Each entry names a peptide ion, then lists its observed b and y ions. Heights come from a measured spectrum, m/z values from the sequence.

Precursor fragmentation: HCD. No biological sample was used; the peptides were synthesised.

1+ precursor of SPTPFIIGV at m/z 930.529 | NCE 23
286.1397;2% (b3)
401.2758;1% (y4)
530.2609;16% (b5)
643.3450;72% (b6)
645.3970;56% (y6)
746.4447;11% (y7)
756.4291;100% (b7)
813.4505;15% (b8)
843.4974;1% (y8)

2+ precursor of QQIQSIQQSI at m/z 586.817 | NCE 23
132.1019;22% (y1)
219.1339;100% (y2)
257.1244;50% (b2)
347.1925;40% (y3)
370.2085;30% (b3)
475.2511;40% (y4)
498.2671;45% (b4)
585.2991;30% (b5)
675.3672;8% (y6)
698.3832;70% (b6)
803.4258;15% (y7)
826.4418;62% (b7)
916.5098;22% (y8)
954.5003;30% (b8)

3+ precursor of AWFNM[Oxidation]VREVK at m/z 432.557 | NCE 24
147.1128;3% (y1)
246.1812;6% (y2)
258.1237;18% (b2)
446.2395;11% (y7^2)
519.7737;100% (y8^2)
612.8134;13% (y9^2)
777.4287;1% (y6)
891.4717;1% (y7)

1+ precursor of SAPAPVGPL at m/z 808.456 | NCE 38
159.0764;5% (b2)
229.1547;79% (y2)
256.1292;35% (b3)
286.1761;100% (y3)
327.1663;11% (b4)
385.2445;9% (y4)
424.2191;3% (b5)
482.2973;68% (y5)
553.3344;9% (y6)
650.3872;5% (y7)

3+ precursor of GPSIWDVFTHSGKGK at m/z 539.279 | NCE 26
155.0815;15% (b2)
204.1343;2% (y2)
242.1135;13% (b3)
307.1745;1% (y6^2)
355.1976;5% (b4)
389.2507;1% (y4)
431.2325;4% (y8^2)
476.2827;3% (y5)
480.7667;10% (y9^2)
538.2802;20% (y10^2)
541.2769;1% (b5)
613.3416;2% (y6)
631.3198;100% (y11^2)
687.8619;22% (y12^2)
714.3893;3% (y7)
731.3779;54% (y13^2)
861.4577;4% (y8)
960.5261;1% (y9)
1075.5531;2% (y10)

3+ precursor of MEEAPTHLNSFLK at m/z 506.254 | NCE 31
147.1128;23% (y1)
260.1969;13% (y2)
261.0904;37% (b2)
390.1329;7% (b3)
407.2653;4% (y3)
429.7452;28% (y7^2)
461.1701;3% (b4)
480.2691;13% (y8^2)
494.2973;5% (y4)
528.7955;100% (y9^2)
564.3140;54% (y10^2)
608.3402;16% (y5)
628.8353;36% (y11^2)
693.3566;45% (y12^2)
721.4243;27% (y6)
858.4832;18% (y7)
959.5309;13% (y8)
1056.5836;26% (y9)
1127.6207;4% (y10)

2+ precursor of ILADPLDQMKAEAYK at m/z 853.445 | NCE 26
147.1128;7% (y1)
227.1754;28% (b2)
298.2125;5% (b3)
310.1761;8% (y2)
381.2133;8% (y3)
413.2395;25% (b4)
510.2558;3% (y4)
581.2930;6% (y5)
598.8026;1% (y10^2)
623.3763;3% (b6)
647.3290;100% (y11^2)
698.8607;1% (b13^2)
704.8425;26% (y12^2)
709.3879;4% (y6)
738.4033;6% (b7)
740.3610;41% (y13^2)
780.3923;2% (b14^2)
796.9031;18% (y14^2)
840.4284;5% (y7)
866.4618;3% (b8)
968.4870;9% (y8)
997.5023;3% (b9)
1083.5139;8% (y9)
1196.5980;4% (y10)
1293.6508;35% (y11)
1325.6770;4% (b12)
1396.7141;3% (b13)
1408.6777;6% (y12)
1479.7148;8% (y13)
1559.7775;2% (b14)

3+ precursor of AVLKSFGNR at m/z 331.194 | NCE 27
171.1128;10% (b2)
175.1190;3% (y1)
289.1619;1% (y2)
346.1833;16% (y3)
354.6930;24% (y6^2)
411.2350;12% (y7^2)
460.7693;3% (y8^2)
493.2518;14% (y4)
580.2838;100% (y5)
708.3787;15% (y6)

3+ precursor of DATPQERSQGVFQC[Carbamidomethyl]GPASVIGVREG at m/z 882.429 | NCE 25
187.0713;23% (b2)
288.1190;44% (b3)
361.1830;77% (y3)
460.2514;11% (y4)
492.7773;29% (y10^2)
517.2729;100% (y5)
521.2880;11% (y11^2)
585.2809;28% (b11^2)
601.3033;24% (y12^2)
630.3569;81% (y6)
642.2729;12% (b6)
658.8151;18% (b12^2)
665.3326;28% (y13^2)
722.8444;23% (b13^2)
729.4254;30% (y7)
738.8668;33% (y14^2)
788.4011;12% (y15^2)
802.8597;43% (b14^2)
816.4574;47% (y8)
831.3705;29% (b15^2)
915.4154;17% (b17^2)
984.5472;67% (y10)
1013.4647;21% (b9)
1041.5687;79% (y11)
1169.5546;47% (b11)
1179.5846;76% (y22^2)
1201.5994;41% (y12)
1316.6229;16% (b12)
1329.6580;12% (y13)

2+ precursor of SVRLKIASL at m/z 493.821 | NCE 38
132.1019;36% (y1)
187.1077;9% (b2)
219.1339;64% (y2)
290.1711;3% (y3)
292.6976;5% (b5^2)
322.7207;2% (y6^2)
343.2088;31% (b3)
349.2396;18% (b6^2)
384.7581;21% (b7^2)
428.2742;12% (b8^2)
456.2929;16% (b4)
584.3879;100% (b5)
644.4341;2% (y6)
697.4719;29% (b6)
768.5090;23% (b7)
800.5353;3% (y7)
855.5411;4% (b8)

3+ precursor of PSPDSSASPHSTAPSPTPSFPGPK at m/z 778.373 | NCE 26
185.0921;34% (b2)
244.1656;1% (y2)
365.2001;2% (y7^2)
397.1718;4% (b4)
398.2398;9% (y4)
464.2504;11% (y9^2)
482.2120;4% (b10^2)
484.2038;2% (b5)
525.7280;2% (b11^2)
556.2928;21% (y11^2)
576.2518;7% (b12^2)
591.8113;1% (y12^2)
611.7704;24% (b13^2)
642.2729;1% (b7)
703.8127;7% (b15^2)
729.3930;15% (y7)
754.3806;2% (y15^2)
802.9070;15% (y16^2)
846.4230;7% (y17^2)
881.9416;5% (y18^2)
925.4576;9% (y19^2)
927.4935;20% (y9)
968.9736;17% (y20^2)
1014.5255;7% (y10)
1026.4871;11% (y21^2)
1075.0134;100% (y22^2)
1111.5782;61% (y11)
1118.5294;17% (y23^2)
1182.6154;6% (y12)
1222.5334;11% (b13)
1283.6631;2% (y13)
1370.6951;4% (y14)

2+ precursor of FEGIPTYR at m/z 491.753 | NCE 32
175.1190;17% (y1)
268.6450;3% (y4^2)
277.1183;35% (b2)
334.1397;49% (b3)
338.1823;3% (y2)
439.2299;3% (y3)
536.2827;100% (y4)
649.3668;2% (y5)
706.3882;73% (y6)
835.4308;17% (y7)

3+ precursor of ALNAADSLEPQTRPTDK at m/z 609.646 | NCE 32
147.1128;9% (y1)
185.1284;33% (b2)
262.1397;3% (y2)
299.1714;31% (b3)
359.1981;3% (y6^2)
370.2085;12% (b4)
441.2456;3% (b5)
460.2402;11% (y4)
471.7538;44% (y8^2)
536.2751;8% (y9^2)
592.8171;7% (y10^2)
616.3413;5% (y5)
636.3331;26% (y11^2)
693.8466;36% (y12^2)
717.3890;7% (y6)
729.3652;42% (y13^2)
756.3887;2% (b8)
764.8837;24% (y14^2)
821.9052;39% (y15^2)
845.4476;5% (y7)
942.5003;100% (y8)
1071.5430;21% (y9)
1184.6270;5% (y10)
1271.6591;5% (y11)
1386.6859;4% (y12)
1457.7230;2% (y13)

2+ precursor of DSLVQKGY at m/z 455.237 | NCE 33
182.0812;21% (y1)
203.0663;38% (b2)
239.1026;10% (y2)
297.6659;5% (y5^2)
316.1503;18% (b3)
354.2080;3% (y6^2)
367.1976;100% (y3)
415.2187;4% (b4)
495.2562;47% (y4)
594.3246;55% (y5)
707.4086;13% (y6)
728.3937;3% (b7)
794.4407;1% (y7)